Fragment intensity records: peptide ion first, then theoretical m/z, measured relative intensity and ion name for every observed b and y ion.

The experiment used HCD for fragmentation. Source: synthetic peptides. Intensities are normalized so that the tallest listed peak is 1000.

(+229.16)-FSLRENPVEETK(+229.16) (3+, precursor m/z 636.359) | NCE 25
735.409=1000 = y4
606.366=667 = y3
651.356=647 = b9^2
477.323=588 = y2
488.774=569 = b6^2
586.835=549 = b8^2
715.878=549 = b10^2
931.530=471 = y6
766.401=451 = b11^2
765.920=353 = y11^2
431.753=255 = b5^2
376.276=235 = y1
466.269=235 = y6^2
377.239=157 = b1
537.301=157 = b7^2
1045.573=137 = y7
722.404=118 = y10^2
367.232=98 = b4^2

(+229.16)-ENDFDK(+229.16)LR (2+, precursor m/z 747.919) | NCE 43
588.283=1000 = b3
175.119=930 = y1
645.461=820 = y3
850.378=620 = b5
359.213=450 = b1
907.556=410 = y5
288.203=170 = y2
473.256=160 = b2
735.351=150 = b4
454.282=100 = y5^2
604.322=90 = b6^2
760.488=70 = y4
1136.626=70 = y7
660.864=50 = b7^2

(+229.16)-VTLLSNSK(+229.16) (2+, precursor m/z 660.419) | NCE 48
430.286=1000 = b2
329.239=940 = b1
543.370=370 = b3
376.276=270 = y1
463.308=200 = y2
664.383=130 = y4
656.454=110 = b4
577.351=90 = y3
777.467=70 = y5
743.486=50 = b5
857.529=20 = b6
890.551=20 = y6
991.599=20 = y7

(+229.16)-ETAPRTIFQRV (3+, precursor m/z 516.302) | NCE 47
460.260=1000 = b2
531.298=900 = b3
359.213=610 = b1
549.314=320 = y4
443.253=280 = b6^2
392.729=260 = b5^2
499.795=210 = b7^2
402.246=150 = y3
763.446=150 = y6
573.329=140 = b8^2
662.398=110 = y5
637.359=100 = b9^2
274.187=80 = y2
118.086=60 = y1
628.350=60 = b4
594.846=40 = y10^2
508.804=30 = y8^2
885.499=30 = b6
544.322=10 = y9^2

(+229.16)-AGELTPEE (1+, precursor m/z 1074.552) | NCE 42
487.271=1000 = b3
600.355=200 = b4
358.229=190 = b2
301.207=150 = b1
374.156=40 = y3
701.403=40 = b5

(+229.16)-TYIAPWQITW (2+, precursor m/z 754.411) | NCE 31
678.402=1000 = b4
1089.593=290 = b7
607.365=220 = b3
961.534=210 = b6
306.145=200 = y2
205.097=100 = y1
1202.677=80 = b8
494.281=60 = b2
775.455=30 = b5
331.218=20 = b1
1303.725=10 = b9

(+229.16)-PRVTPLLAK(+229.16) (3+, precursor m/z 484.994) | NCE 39
447.313=1000 = y2
560.397=510 = y3
376.276=470 = y1
242.166=170 = b2^2
503.834=170 = b7^2
342.224=120 = b4^2
893.577=120 = b6
390.750=100 = b5^2
673.481=100 = y4
770.534=100 = y5
539.353=60 = b8^2
683.440=60 = b4
483.324=30 = b2
1006.661=30 = b7
385.771=20 = y5^2
871.581=20 = y6
1077.698=20 = b8
280.702=10 = y3^2
291.700=10 = b3^2
780.493=10 = b5
970.650=10 = y7

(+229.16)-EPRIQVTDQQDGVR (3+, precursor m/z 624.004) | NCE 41
331.209=1000 = y3
584.830=570 = b8^2
359.213=390 = b1
175.119=380 = y1
756.400=340 = y13^2
702.353=290 = y6
770.402=210 = b11^2
918.428=210 = y8
648.859=140 = b9^2
306.687=100 = b3^2
798.913=90 = b12^2
817.380=90 = y7
1017.496=90 = y9
446.236=80 = y4
427.258=70 = b5^2
712.888=70 = b10^2
476.793=50 = b6^2
527.316=50 = b7^2
1145.555=50 = y10
1168.652=50 = b8
1258.639=50 = y11
574.294=40 = y5
274.187=20 = y2
363.229=20 = b4^2
456.266=20 = b2
725.451=20 = b4
848.447=20 = b13^2
1296.711=20 = b9
853.509=10 = b5

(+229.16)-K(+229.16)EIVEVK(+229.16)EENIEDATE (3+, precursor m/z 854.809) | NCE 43
358.739=1000 = b2^2
148.060=580 = y1
249.108=520 = y2
529.337=470 = b5^2
415.281=460 = b3^2
716.471=290 = b2
464.815=250 = b4^2
587.428=210 = b1
1057.666=210 = b5
943.564=180 = b10^2
829.555=160 = b3
578.871=130 = b6^2
928.623=120 = b4
294.218=110 = b1^2
757.500=90 = b7^2
886.542=90 = b9^2
1156.734=90 = b6
822.021=80 = b8^2
1122.141=40 = b13^2
1000.106=20 = b11^2

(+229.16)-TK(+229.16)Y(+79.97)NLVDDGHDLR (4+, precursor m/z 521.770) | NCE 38
523.278=1000 = b4^2
288.203=610 = y2
579.820=530 = b5^2
827.364=350 = y7
270.648=270 = y4^2
299.159=260 = y5^2
403.230=260 = y3
597.310=240 = y5
344.742=190 = b2^2
712.337=180 = y6
356.672=170 = y6^2
686.868=170 = b7^2
175.119=160 = y1
744.381=130 = b8^2
466.256=120 = b3^2
629.354=120 = b6^2
772.892=120 = b9^2
414.186=90 = y7^2
540.289=80 = y4
599.626=60 = b11^3
926.433=50 = y8

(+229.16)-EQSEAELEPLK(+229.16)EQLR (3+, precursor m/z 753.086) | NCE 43
175.119=1000 = y1
359.213=880 = b1
703.346=720 = b4
903.426=630 = b6
774.383=510 = b5
556.853=470 = y7^2
487.271=440 = b2
416.262=370 = y3
574.303=310 = b3
1112.699=270 = y7
288.203=160 = y2
545.304=140 = y4
1016.510=120 = b7
1145.552=120 = b8
621.374=40 = y8^2
677.916=40 = y9^2
1241.741=40 = y8
451.785=30 = y5^2
1015.646=30 = y6
1042.070=30 = b14^2
1354.826=30 = y9
777.956=20 = y11^2
856.977=20 = b11^2
885.994=20 = y13^2
985.528=20 = b13^2
508.327=10 = y6^2

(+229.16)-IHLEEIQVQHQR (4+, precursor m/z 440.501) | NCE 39
426.245=1000 = b5^2
480.313=920 = b2
343.254=630 = b1
440.236=530 = y3
361.724=520 = b4^2
568.295=360 = y4
303.178=300 = y2
175.119=290 = y1
851.482=230 = b5
667.363=220 = y5
240.660=210 = b2^2
297.202=170 = b3^2
795.422=140 = y6
593.397=130 = b3
220.622=100 = y3^2
722.440=100 = b4
482.787=90 = b6^2
964.567=50 = b6
908.506=40 = y7
546.816=30 = b7^2
334.185=20 = y5^2

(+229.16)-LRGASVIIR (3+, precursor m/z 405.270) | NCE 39
175.119=1000 = y1
401.287=310 = y3
357.727=280 = b5^2
715.446=270 = y7
288.203=190 = y2
407.261=190 = b6^2
250.181=180 = b2^2
343.254=180 = b1
587.388=160 = y5
358.227=150 = y7^2
500.355=140 = y4
714.446=130 = b5
813.514=100 = b6
250.681=60 = y4^2
463.803=60 = b7^2
436.277=40 = y8^2
314.211=30 = b4^2
499.355=20 = b2

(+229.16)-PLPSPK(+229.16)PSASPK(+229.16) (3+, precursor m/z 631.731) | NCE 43
473.328=1000 = y2
440.307=890 = b2
815.482=840 = y6
635.400=420 = y8^2
376.276=350 = y1
560.361=270 = y3
727.443=260 = y10^2
624.392=230 = b4
539.855=190 = b6^2
631.398=190 = y4
327.223=140 = b1
718.430=140 = y5
316.202=110 = y4^2
678.916=90 = y9^2
586.874=50 = y7^2
631.897=40 = b8^2
667.416=40 = b9^2
710.932=30 = b10^2
1269.793=30 = y8
537.360=20 = b3
588.381=20 = b7^2